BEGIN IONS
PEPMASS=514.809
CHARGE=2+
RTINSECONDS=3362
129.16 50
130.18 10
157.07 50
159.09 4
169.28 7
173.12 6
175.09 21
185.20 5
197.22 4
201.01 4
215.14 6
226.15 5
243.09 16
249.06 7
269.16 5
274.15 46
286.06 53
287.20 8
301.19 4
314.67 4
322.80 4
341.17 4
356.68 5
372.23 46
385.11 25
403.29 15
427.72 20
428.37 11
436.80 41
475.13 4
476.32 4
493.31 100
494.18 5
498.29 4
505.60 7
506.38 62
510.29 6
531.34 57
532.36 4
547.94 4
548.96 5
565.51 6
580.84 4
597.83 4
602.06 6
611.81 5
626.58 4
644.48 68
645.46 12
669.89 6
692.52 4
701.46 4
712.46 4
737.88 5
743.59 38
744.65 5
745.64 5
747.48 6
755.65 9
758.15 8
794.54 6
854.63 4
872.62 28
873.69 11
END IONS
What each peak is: y1 +R (175.09); y2 +V (274.15); y3 +E (403.29); y4 +K (531.34); y5 +I (644.48); y6 +V (743.59); y6^2+ (372.23); y7 +E (872.62); y7^2+ (436.80); b1 +[Carbamyl]-I (157.07); b2 +E (286.06); b3 +V (385.11); b4 +I (498.29); b6 +KE (755.65); a1 (129.16); b7^2+ or y7-18^2+ (427.72); y4 isotope (532.36); y5 isotope (645.46); y6 isotope (744.65); y7 isotope (873.69)
Candidate peptides:
1. [Carbamyl]-IEVIKEVR, likely
Observed mass: 1027.603 Da

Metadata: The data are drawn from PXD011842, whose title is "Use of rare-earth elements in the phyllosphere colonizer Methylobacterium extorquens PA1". Organism: Methylorubrum extorquens PA1. Conditions of this sample: strain: PA1; material: bacterial cells. Cleavage enzyme: trypsin. Fragmentation was carried out by HCD, with Orbitrap Fusion as the instrument. Expect fragment mass errors of up to 0.5 m/z.